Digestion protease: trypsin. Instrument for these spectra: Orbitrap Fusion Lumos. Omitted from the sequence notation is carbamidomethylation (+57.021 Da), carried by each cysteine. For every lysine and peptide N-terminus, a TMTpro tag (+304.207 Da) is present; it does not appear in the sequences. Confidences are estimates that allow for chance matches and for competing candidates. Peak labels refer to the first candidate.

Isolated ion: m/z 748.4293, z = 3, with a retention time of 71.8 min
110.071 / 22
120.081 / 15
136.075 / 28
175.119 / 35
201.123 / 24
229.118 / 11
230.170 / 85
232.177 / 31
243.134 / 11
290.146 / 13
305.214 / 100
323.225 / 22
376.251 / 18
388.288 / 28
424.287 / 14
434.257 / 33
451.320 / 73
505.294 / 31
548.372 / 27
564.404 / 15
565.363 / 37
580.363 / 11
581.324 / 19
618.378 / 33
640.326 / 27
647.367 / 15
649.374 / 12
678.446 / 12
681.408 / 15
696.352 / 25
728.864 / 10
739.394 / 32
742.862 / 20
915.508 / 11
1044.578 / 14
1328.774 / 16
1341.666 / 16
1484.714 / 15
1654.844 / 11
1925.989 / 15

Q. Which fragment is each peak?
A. 451.320 -> y1, 580.363 -> y2, 681.408 -> y3, 915.508 -> y5, 581.324 -> b2, 696.352 -> b3, 1328.774 -> b6, 424.287 -> a1, 120.081 -> imm F, 136.075 -> imm Y, 305.214 -> whole tag

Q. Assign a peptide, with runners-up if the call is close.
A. FEDKTVAYTEK
Confidence: near certain

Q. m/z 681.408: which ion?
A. m/z 681.408 is identified as y3, representing the last 3 residues (TEK), charge 1+.

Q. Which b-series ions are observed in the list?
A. b2, b3 and b6.